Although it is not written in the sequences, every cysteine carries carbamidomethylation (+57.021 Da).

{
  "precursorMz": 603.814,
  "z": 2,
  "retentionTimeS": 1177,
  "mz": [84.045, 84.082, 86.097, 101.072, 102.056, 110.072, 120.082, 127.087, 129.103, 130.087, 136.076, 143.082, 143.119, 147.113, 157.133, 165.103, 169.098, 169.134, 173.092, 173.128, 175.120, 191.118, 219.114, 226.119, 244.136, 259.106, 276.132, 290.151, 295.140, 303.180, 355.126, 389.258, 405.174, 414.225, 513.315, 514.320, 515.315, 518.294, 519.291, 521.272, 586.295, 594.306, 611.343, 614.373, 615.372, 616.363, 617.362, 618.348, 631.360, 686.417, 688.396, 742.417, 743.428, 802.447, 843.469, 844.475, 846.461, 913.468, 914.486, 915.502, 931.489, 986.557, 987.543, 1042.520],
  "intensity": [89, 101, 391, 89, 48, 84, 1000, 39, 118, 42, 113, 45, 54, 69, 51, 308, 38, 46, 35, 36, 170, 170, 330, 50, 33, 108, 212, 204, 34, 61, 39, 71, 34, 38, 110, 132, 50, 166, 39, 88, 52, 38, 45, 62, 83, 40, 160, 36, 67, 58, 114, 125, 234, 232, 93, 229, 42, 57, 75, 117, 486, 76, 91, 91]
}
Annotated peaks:
84.045  imm E-H2O
86.097  imm L/I
101.072  imm Q
102.056  imm E
120.082  imm F
175.120  y1
259.106  b2-NH3
276.132  b2
389.258  y3
405.174  b3
518.294  y4
521.272  y9-H2O++
617.362  y5
688.396  y6
802.447  y7
913.468  y8-H2O
931.489  y8
1042.520  y9-NH3
Top candidate: FQENAVEITR, probability 0.99
Calculated monoisotopic mass: 1205.6041 Da; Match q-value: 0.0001; Protein match: Laminin subunit alpha-1 (LAMA1, P25391); Protein positions: 1979-1988

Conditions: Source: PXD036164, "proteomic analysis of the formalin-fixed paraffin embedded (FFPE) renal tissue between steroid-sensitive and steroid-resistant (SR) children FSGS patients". The biological material was derived from Homo sapiens. Recorded for this sample: material: kidney biopsy, formalin-fixed paraffin-embedded; clinical group: focal segmental glomerulosclerosis (children). The digest was prepared with trypsin. Instrument: Q Exactive HF; fragmentation: HCD.